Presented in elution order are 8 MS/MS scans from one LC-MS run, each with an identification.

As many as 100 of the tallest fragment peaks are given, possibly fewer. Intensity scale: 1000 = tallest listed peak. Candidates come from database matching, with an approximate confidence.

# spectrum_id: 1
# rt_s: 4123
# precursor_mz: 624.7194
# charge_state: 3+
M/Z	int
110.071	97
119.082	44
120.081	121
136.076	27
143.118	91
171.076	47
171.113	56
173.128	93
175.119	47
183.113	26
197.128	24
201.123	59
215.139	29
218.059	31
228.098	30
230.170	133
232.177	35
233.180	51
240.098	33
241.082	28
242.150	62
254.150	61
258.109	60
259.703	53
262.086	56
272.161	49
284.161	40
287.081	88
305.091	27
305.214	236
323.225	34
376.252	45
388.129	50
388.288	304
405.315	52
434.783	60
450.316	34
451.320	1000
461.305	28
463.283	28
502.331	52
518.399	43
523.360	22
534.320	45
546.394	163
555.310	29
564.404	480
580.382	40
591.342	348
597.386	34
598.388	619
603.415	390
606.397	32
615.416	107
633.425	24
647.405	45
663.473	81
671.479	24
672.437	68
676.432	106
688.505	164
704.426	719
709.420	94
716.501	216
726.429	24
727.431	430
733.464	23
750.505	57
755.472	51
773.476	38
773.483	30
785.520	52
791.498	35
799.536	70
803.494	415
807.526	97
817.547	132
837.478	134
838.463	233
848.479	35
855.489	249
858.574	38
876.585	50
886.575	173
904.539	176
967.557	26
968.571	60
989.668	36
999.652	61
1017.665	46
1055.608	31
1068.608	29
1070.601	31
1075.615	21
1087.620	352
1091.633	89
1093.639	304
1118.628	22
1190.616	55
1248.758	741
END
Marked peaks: y1 at 451.320 | y2 at 598.388 | y3 at 727.431 | y4 at 855.489 | y5 at 968.571 | y6 at 1055.608 | b2 at 546.394 | b3 at 603.415 | b4 at 716.501 | b5 at 817.547 | b7 at 1017.665 | y2-H2O at 580.382 | y3-H2O at 709.420 | y4-H2O at 837.478 | y4-NH3 at 838.463 | b5-H2O at 799.536 | b6-H2O at 886.575 | b7-H2O at 999.652 | a1 at 405.315 | a2 at 518.399 | a4 at 688.505 | a7 at 989.668 | internal-GIT-H2O at 254.150 | internal-GIT at 272.161 | immonium F at 120.081 | tag ion at 305.214
ID: K[TMTpro]LGITSLQEFK[TMTpro]
Reliability: fairly confident, 95%
Runners-up: n/a
Theoretical neutral mass: 1871.1377 Da | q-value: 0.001 | Source protein: Tumor protein D52 (Tpd52, A0ABK0LBP7) | Measured neutral mass: 1871.136 Da

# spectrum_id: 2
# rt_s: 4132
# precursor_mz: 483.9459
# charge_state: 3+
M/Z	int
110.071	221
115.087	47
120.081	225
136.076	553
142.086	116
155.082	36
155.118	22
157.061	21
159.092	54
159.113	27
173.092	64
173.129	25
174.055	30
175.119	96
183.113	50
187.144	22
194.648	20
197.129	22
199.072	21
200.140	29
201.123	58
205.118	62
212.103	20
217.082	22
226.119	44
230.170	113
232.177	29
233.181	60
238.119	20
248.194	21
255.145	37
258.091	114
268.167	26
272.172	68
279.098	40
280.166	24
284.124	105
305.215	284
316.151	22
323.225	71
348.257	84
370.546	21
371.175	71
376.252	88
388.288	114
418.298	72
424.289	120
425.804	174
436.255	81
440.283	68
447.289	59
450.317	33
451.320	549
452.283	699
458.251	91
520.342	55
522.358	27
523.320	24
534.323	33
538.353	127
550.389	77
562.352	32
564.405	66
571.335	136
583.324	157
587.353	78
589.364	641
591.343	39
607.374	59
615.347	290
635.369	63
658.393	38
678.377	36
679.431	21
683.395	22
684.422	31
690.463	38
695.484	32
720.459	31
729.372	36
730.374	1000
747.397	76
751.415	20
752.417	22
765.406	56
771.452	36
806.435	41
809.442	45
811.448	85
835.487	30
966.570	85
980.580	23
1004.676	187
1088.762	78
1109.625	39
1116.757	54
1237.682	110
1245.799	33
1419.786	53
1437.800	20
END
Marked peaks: y1 at 451.320 | y2 at 538.353 | y3 at 607.374 | y4 at 720.459 | y5 at 835.487 | b1 at 452.283 | b2 at 615.347 | b3 at 730.374 | y2-H2O at 520.342 | y3-H2O at 589.364 | a1 at 424.289 | a2 at 587.353 | internal-LS[Dehydrated]-CO at 155.118 | internal-S[Dehydrated]S at 157.061 | internal-LS[Dehydrated] at 183.113 | internal-YD at 279.098 | immonium F at 120.081 | immonium Y at 136.076 | tag ion at 305.215
ID: [TMTpro]-FYDLS[Dehydrated]SK[TMTpro]
Reliability: fairly confident, 85%
Runners-up: n/a
Theoretical neutral mass: 1448.8161 Da | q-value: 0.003 | Source protein: 26S proteasome non-ATPase regulatory subunit 13 (Psmd13, B0BN93) | Measured neutral mass: 1448.816 Da

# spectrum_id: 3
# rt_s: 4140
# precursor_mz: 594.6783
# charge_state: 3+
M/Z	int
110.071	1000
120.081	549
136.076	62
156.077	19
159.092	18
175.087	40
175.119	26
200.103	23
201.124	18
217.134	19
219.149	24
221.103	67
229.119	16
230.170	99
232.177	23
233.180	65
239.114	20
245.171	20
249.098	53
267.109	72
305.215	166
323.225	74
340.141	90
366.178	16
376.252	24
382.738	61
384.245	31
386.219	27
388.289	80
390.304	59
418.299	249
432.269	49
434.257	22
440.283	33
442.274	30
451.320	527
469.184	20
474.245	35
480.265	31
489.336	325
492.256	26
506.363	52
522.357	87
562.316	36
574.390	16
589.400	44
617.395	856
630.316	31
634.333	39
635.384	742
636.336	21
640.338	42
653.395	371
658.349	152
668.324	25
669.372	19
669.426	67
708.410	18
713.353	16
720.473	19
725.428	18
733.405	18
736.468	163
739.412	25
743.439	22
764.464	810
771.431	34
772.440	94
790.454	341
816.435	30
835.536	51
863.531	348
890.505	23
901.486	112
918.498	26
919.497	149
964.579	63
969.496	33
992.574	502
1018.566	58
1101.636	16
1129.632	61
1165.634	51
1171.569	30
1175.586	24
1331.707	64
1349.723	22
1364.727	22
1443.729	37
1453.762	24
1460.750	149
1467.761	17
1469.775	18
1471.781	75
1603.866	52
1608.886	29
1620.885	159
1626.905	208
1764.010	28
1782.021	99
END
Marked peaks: y1 at 451.320 | y2 at 653.395 | y3 at 790.454 | y4 at 919.497 | y5 at 1018.566 | y6 at 1165.634 | y8 at 1364.727 | b1 at 418.299 | b2 at 489.336 | b3 at 617.395 | b4 at 764.464 | b5 at 863.531 | b6 at 992.574 | b7 at 1129.632 | b8 at 1331.707 | y2-H2O at 635.384 | y3-H2O at 772.440 | y4-H2O at 901.486 | a1 at 390.304 | a3 at 589.400 | a4 at 736.468 | a5 at 835.536 | a6 at 964.579 | a7 at 1101.636 | p at 1782.021 | internal-AQ at 200.103 | internal-VE-CO at 201.124 | internal-VE at 229.119 | internal-EH-CO at 239.114 | internal-EH-H2O at 249.098 | internal-EH at 267.109 | internal-HW[Oxidation] at 340.141 | internal-VEH at 366.178 | internal-EHW[Oxidation] at 469.184 | immonium H at 110.071 | immonium F at 120.081 | immonium W at 159.092 | tag ion at 305.215
ID: [TMTpro]-LAQFVEHW[Oxidation]K[TMTpro]
Reliability: fairly confident, 90%
Runners-up: n/a
Theoretical neutral mass: 1781.0121 Da | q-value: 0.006 | Measured neutral mass: 1781.013 Da

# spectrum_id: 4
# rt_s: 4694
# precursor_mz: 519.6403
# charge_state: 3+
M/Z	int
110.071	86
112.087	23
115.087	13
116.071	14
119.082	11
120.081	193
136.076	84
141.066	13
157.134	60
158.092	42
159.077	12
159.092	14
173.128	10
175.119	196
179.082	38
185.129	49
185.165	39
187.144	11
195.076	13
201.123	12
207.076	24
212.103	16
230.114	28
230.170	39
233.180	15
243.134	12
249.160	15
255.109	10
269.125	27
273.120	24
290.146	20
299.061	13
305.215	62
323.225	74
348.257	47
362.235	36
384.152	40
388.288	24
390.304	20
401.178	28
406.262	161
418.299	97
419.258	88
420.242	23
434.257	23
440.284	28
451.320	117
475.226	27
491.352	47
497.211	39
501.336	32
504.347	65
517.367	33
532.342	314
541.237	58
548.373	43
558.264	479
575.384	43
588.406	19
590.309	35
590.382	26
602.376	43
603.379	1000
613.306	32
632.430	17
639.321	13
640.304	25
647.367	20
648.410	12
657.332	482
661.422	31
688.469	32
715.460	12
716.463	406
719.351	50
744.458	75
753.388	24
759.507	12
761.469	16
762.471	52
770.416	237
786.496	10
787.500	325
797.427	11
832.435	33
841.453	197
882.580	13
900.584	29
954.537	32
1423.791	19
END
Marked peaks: y1 at 175.119 | y2 at 290.146 | y5 at 558.264 | y6 at 657.332 | y7 at 770.416 | y8 at 841.453 | y9 at 954.537 | b1 at 362.235 | b2 at 419.258 | b3 at 532.342 | b4 at 603.379 | b5 at 716.463 | b6 at 787.500 | b7 at 900.584 | y1-NH3 at 158.092 | y2-NH3 at 273.120 | y3-NH3 at 401.178 | y5-NH3 at 541.237 | y6-H2O at 639.321 | y6-NH3 at 640.304 | y7-NH3 at 753.388 | b7-H2O at 882.580 | a3 at 504.347 | a4 at 575.384 | a5 at 688.469 | a6 at 759.507 | internal-GT[Dehydrated] at 141.066 | internal-LA-CO at 157.134 | internal-LA at 185.129 | internal-T[Dehydrated]Q at 212.103 | internal-GT[Dehydrated]Q at 269.125 | internal-GT[Dehydrated]QD at 384.152 | immonium R-NH3 at 112.087 | tag ion at 305.215
ID: [TMTpro]-GGLALALVGT[Dehydrated]QDR
Reliability: fairly confident, 85%
Runners-up: n/a
Theoretical neutral mass: 1555.9007 Da | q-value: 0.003 | Source protein: Arf-GAP with GTPase, ANK repeat and PH domain-containing protein 2 (Agap2, Q8CGU4) | Measured neutral mass: 1555.899 Da

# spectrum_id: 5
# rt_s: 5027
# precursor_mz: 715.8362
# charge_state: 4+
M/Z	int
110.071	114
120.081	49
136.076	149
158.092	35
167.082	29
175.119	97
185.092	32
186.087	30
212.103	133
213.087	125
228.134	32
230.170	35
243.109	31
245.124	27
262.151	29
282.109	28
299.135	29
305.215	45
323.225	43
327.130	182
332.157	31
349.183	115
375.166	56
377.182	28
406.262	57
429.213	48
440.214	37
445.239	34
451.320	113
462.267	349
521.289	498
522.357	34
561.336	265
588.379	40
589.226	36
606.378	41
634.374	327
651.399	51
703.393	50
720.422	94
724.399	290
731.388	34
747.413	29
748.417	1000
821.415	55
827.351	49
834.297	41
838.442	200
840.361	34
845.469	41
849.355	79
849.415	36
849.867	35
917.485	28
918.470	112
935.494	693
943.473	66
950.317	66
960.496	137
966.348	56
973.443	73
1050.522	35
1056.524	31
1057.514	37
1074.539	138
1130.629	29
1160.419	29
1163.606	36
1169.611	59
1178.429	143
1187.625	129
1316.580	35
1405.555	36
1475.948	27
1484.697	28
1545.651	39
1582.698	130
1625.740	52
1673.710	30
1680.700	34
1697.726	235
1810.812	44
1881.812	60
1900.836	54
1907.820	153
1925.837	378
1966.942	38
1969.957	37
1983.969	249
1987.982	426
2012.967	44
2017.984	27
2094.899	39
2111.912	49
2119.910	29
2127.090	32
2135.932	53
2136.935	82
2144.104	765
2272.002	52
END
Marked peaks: y1 at 175.119 | y2 at 262.151 | y3 at 349.183 | y4 at 462.267 | y5 at 561.336 | y6 at 724.399 | y7 at 838.442 | y8 at 935.494 | y9 at 1050.522 | y10 at 1163.606 | y14 at 1545.651 | y15 at 1673.710 | y17 at 1900.836 | b1 at 406.262 | b2 at 521.289 | b3 at 634.374 | b4 at 748.417 | b5 at 845.469 | b6 at 960.496 | b7 at 1074.539 | b8 at 1187.625 | b12 at 1582.698 | b13 at 1697.726 | b14 at 1810.812 | b15 at 1925.837 | b17 at 2136.935 | y1-NH3 at 158.092 | y2-NH3 at 245.124 | y3-NH3 at 332.157 | y4-NH3 at 445.239 | y7-NH3 at 821.415 | y8-H2O at 917.485 | y8-NH3 at 918.470 | y19-H2O at 2094.899 | b4-NH3 at 731.388 | b6-NH3 at 943.473 | b7-H2O at 1056.524 | b7-NH3 at 1057.514 | b8-H2O at 1169.611 | b13-NH3 at 1680.700 | b15-H2O at 1907.820 | b17-NH3 at 2119.910 | a3 at 606.378 | a4 at 720.422 | internal-PD-CO at 185.092 | internal-QG at 186.087 | internal-NP at 212.103 | internal-PD at 213.087 | internal-LN at 228.134 | internal-QGG at 243.109 | internal-NPD at 327.130 | internal-PNY at 375.166 | internal-NYV at 377.182 | internal-DLNP at 440.214 | immonium Y at 136.076 | tag ion at 305.215
ID: [TMTpro]-TDLNPDNLQGGDDLDPNYVLSSR with a calcium ion in place of two protons (+37.947 Da); the site is not settled
Reliability: fairly confident, 90%
Runners-up: n/a
Source protein: Creatine kinase B-type (Ckb, P07335) | Measured neutral mass: 2859.316 Da

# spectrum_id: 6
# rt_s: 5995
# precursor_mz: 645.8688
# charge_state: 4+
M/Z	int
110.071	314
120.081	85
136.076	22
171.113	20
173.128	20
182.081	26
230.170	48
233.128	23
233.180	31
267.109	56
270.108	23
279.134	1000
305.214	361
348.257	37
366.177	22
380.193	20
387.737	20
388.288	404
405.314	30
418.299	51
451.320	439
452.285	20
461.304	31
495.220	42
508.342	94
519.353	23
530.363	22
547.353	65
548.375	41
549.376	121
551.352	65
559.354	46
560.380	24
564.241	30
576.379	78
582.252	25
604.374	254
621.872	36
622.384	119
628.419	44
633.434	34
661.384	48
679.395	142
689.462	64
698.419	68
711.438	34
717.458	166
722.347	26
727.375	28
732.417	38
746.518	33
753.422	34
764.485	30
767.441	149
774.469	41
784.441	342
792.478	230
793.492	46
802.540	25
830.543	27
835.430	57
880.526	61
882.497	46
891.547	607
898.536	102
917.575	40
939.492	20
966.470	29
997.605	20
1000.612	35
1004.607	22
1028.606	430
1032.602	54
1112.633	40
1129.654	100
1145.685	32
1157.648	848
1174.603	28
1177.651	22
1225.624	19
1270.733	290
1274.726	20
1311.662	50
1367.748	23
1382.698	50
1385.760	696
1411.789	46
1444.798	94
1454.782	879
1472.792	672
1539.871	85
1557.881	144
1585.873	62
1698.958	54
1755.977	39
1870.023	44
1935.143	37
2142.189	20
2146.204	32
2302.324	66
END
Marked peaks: y1 at 182.081 | y2 at 279.134 | y3 at 711.438 | y5 at 882.497 | b1 at 418.299 | b4 at 679.395 | b5 at 792.478 | b6 at 891.547 | b7 at 1028.606 | b8 at 1157.648 | b9 at 1270.733 | b10 at 1385.760 | b11 at 1472.792 | b12 at 1585.873 | b13 at 1698.958 | b14 at 1755.977 | b15 at 1870.023 | b16 at 2302.324 | b4-H2O at 661.384 | b5-H2O at 774.469 | b10-H2O at 1367.748 | b11-H2O at 1454.782 | b12-H2O^2 at 784.441 | a5 at 764.485 | a7 at 1000.612 | a8 at 1129.654 | a11 at 1444.798 | a12 at 1557.881 | internal-LG at 171.113 | internal-HE at 267.109 | internal-VHE at 366.177 | internal-HEI at 380.193 | internal-HEID at 495.220 | internal-K[TMTpro]P at 530.363 | internal-NK[TMTpro] at 547.353 | internal-GNK[TMTpro] at 604.374 | internal-LGNK[TMTpro] at 717.458 | immonium H at 110.071 | immonium Y at 136.076 | tag ion at 305.214
ID: [TMTpro]-LSSSIVHEIDSILGNK[TMTpro]PY
Reliability: confident, 99%
Runners-up: n/a
Theoretical neutral mass: 2579.4456 Da | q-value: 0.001 | Source protein: Voltage-gated potassium channel subunit beta-2 (Kcnab2, P62483) | Measured neutral mass: 2579.446 Da

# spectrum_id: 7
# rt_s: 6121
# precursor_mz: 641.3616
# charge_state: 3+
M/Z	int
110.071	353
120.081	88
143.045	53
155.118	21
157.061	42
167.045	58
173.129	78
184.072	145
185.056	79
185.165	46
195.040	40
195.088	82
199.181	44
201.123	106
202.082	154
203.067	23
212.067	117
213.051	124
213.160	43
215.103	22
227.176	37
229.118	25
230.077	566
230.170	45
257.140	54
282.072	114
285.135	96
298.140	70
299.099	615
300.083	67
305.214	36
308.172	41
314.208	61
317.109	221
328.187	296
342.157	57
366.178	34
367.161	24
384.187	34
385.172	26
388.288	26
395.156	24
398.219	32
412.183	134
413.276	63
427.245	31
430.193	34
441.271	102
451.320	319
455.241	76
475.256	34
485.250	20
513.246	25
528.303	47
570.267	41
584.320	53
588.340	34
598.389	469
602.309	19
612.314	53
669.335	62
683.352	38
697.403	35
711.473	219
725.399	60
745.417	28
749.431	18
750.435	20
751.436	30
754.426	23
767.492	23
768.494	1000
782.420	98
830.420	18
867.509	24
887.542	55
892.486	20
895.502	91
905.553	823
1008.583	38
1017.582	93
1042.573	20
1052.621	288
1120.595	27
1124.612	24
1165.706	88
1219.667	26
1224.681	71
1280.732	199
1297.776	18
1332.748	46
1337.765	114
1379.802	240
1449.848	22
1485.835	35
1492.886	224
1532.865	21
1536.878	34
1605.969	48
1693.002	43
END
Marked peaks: y1 at 451.320 | y2 at 598.389 | y3 at 711.473 | y4 at 768.494 | y5 at 905.553 | y6 at 1052.621 | y7 at 1165.706 | y8 at 1280.732 | y9 at 1379.802 | y10 at 1492.886 | y11 at 1605.969 | y12 at 1693.002 | b2 at 230.077 | b3 at 317.109 | b4 at 430.193 | b2-H2O at 212.067 | b2-NH3 at 213.051 | b3-H2O at 299.099 | b3-NH3 at 300.083 | b4-H2O at 412.183 | a2 at 202.082 | internal-SI-CO at 173.129 | internal-DS-H2O at 185.056 | internal-IV-CO at 185.165 | internal-HG at 195.088 | internal-II-CO at 199.181 | internal-SI at 201.123 | internal-DS at 203.067 | internal-IV at 213.160 | internal-VD at 215.103 | internal-II at 227.176 | internal-DI at 229.118 | internal-FH-CO at 257.140 | internal-FH at 285.135 | internal-HGL at 308.172 | internal-SII at 314.208 | internal-IVD at 328.187 | internal-FHG at 342.157 | internal-IFH at 398.219 | internal-SIIV at 413.276 | internal-IIVD at 441.271 | internal-IFHG at 455.241 | internal-VDIF at 475.256 | internal-DIFH at 513.246 | immonium H at 110.071 | immonium F at 120.081 | tag ion at 305.214
ID: NDSIIVDIFHGLFK[TMTpro]
Reliability: confident, 99%
Runners-up: n/a
Theoretical neutral mass: 1921.0634 Da | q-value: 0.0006 | Source protein: Ubiquitin carboxyl-terminal hydrolase 15 (Usp15, Q9R085) | Measured neutral mass: 1921.063 Da

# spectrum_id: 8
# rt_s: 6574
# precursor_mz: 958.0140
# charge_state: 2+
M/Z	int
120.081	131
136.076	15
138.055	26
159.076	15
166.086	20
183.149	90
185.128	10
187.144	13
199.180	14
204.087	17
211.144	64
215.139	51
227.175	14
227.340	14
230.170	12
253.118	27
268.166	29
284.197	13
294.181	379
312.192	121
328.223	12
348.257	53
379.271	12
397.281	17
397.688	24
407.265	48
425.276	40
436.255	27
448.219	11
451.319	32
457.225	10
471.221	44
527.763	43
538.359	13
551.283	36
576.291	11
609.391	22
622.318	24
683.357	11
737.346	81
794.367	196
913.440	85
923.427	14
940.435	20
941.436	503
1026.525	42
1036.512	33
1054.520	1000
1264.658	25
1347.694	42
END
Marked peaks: y1 at 166.086 | y2 at 253.118 | b1 at 436.255 | b2 at 551.283 | b3 at 622.318 | b4 at 737.346 | b5 at 794.367 | b6 at 941.436 | b7 at 1054.520 | b9 at 1264.658 | b6-H2O at 923.427 | b7-H2O at 1036.512 | b10-H2O at 1347.694 | a6 at 913.440 | a7 at 1026.525 | internal-AS at 159.076 | internal-LP-CO at 183.149 | internal-IA at 185.128 | internal-IT-CO at 187.144 | internal-LI-CO at 199.180 | internal-LP at 211.144 | internal-IT at 215.139 | internal-LI at 227.175 | internal-PIT-H2O at 294.181 | internal-PIT at 312.192 | internal-ITL at 328.223 | internal-LPIT at 425.276 | internal-PITLI at 538.359 | immonium F at 120.081
ID: [TMTpro]-MDADGFLPITLIASF
Reliability: confident, 99%
Runners-up: n/a
Theoretical neutral mass: 1914.0133 Da | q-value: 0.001 | Measured neutral mass: 1914.013 Da

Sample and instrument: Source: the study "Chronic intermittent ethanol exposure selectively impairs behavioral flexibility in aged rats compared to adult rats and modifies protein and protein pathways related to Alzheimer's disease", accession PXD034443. Species: Rattus norvegicus. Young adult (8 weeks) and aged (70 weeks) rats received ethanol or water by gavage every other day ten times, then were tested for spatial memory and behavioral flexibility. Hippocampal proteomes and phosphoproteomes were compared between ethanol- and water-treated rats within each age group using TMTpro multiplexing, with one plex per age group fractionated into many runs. Sample conditions: material: hippocampus; time: young adult (8 weeks old at start); tmt mix: ethanol gavage and water gavage rats; fraction: 12. Protein digestion was performed with trypsin. MS/MS acquired on Q Exactive HF.